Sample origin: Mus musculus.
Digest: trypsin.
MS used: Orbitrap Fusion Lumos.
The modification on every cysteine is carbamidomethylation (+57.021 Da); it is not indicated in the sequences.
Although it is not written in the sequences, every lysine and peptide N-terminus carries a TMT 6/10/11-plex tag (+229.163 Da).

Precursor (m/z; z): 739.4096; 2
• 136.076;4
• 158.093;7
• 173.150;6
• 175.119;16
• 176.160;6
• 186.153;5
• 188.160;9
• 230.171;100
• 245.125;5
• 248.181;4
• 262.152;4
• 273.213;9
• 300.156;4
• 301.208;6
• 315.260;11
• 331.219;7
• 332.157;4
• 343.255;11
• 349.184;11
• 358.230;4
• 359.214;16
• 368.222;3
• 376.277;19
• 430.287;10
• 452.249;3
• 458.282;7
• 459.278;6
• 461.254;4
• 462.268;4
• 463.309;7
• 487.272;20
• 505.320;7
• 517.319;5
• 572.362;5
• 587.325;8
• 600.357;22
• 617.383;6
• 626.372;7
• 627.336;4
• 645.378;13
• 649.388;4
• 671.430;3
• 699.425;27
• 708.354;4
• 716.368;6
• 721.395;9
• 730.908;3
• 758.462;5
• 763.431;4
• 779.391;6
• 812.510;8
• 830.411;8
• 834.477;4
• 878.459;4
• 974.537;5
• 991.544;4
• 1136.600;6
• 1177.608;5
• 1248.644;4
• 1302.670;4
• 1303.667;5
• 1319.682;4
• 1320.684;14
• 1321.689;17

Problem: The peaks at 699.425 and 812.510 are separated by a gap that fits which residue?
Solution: Delta = 113.085; match: leucine or isoleucine (L/I) (residue mass 113.084).

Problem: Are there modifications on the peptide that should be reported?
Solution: Modifications to report: none.

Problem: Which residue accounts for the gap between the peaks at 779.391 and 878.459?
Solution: Taking the difference yields 99.068, in agreement with valine (V), residue mass 99.068.

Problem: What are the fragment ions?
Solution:
- y1, 175.119
- y2, 262.152
- y3, 349.184
- y7, 779.391
- y8, 878.459
- y9, 991.544
- y11, 1177.608
- b1, 301.208
- b2, 358.230
- b3, 487.272
- b4, 600.357
- b5, 699.425
- b6, 812.510
- y1-NH3, 158.093
- y2-NH3, 245.125
- y3-NH3, 332.157
- a1, 273.213
- a3, 459.278
- a4, 572.362
- a5, 671.430
- GEL internal, 300.156
- cleaved tag, 230.171

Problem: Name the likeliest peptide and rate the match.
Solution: AGELVLTSESSR, probability 0.99
Probable co-eluting peptide: LSSQLSEEK/2 at m/z 739.93, with y1 376.277, b2 430.287, y2 505.320, b3 517.319, b4 645.378, y4 721.395, b5 758.462, y5 834.477, b7 974.537, y8 1136.600